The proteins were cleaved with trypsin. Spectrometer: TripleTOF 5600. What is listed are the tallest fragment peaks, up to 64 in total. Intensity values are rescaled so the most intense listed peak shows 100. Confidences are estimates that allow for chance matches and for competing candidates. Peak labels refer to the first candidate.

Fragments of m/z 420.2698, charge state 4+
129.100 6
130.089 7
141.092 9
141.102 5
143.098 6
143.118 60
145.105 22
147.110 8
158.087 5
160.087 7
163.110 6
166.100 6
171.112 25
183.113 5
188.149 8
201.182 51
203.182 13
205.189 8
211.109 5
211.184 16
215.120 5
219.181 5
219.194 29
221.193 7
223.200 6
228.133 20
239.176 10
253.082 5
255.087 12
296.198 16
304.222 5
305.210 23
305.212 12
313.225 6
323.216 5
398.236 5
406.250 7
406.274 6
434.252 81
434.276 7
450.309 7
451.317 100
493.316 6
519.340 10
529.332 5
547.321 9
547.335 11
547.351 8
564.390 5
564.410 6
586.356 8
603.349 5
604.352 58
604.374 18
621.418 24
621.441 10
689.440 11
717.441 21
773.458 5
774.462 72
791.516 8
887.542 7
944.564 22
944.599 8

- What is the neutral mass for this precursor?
  Using (m/z − 1.00728) × 4, the mass is 1677.050 Da.

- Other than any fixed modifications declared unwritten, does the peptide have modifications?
  Yes, specifically an iTRAQ 8-plex tag on the N-terminus and an iTRAQ 8-plex tag on K11.

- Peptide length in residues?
  Residue count: 11.

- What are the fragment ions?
  143.118 -> int LG-CO, 171.112 -> int LG, 228.133 -> int GLG, 305.210 -> whole tag, 406.250 -> a1, 434.252 -> b1, 451.317 -> y1, 519.340 -> a2, 529.332 -> b2-H2O, 547.335 -> b2, 564.390 -> y2, 604.352 -> b3, 621.418 -> y3, 689.440 -> a4, 717.441 -> b4, 774.462 -> b5, 791.516 -> y5, 887.542 -> b6, 944.564 -> b7, 944.599 -> y7-NH3

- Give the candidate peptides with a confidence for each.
  (itraq8)-ELGLGLGLGLK(itraq8)
Chance of being right: 0.99